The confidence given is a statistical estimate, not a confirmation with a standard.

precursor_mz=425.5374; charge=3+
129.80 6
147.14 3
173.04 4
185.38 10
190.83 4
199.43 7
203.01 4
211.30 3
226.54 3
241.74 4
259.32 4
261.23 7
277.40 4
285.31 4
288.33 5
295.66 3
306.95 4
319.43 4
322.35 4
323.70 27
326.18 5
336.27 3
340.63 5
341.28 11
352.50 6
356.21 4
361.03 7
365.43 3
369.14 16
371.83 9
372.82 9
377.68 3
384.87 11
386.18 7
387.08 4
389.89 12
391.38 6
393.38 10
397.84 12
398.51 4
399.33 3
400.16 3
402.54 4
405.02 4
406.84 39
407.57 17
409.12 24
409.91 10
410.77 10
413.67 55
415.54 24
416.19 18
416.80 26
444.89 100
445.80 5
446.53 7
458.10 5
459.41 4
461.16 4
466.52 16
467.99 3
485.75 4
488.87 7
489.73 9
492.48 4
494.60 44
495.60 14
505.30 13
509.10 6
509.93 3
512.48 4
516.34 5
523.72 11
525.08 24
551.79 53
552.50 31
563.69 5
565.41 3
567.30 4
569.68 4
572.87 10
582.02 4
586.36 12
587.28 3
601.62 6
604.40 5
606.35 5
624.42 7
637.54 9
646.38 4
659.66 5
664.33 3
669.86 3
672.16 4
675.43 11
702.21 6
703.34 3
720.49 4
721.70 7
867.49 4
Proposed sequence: EEADQEERIR - likely
Annotation: y2 288.33 | b4 444.89 | b8^2 494.60 | b7^2 or y6^2 416.19 | b4 isotope 445.80

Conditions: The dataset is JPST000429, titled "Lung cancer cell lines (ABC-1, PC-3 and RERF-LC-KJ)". Sample species: Homo sapiens. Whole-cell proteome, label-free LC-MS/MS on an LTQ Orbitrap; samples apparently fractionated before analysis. Proteins were subjected to digestion with trypsin. For these measurements the instrument was LTQ Orbitrap and fragmentation was done by CID. Fragment masses are of low resolution, good to about 0.5 m/z.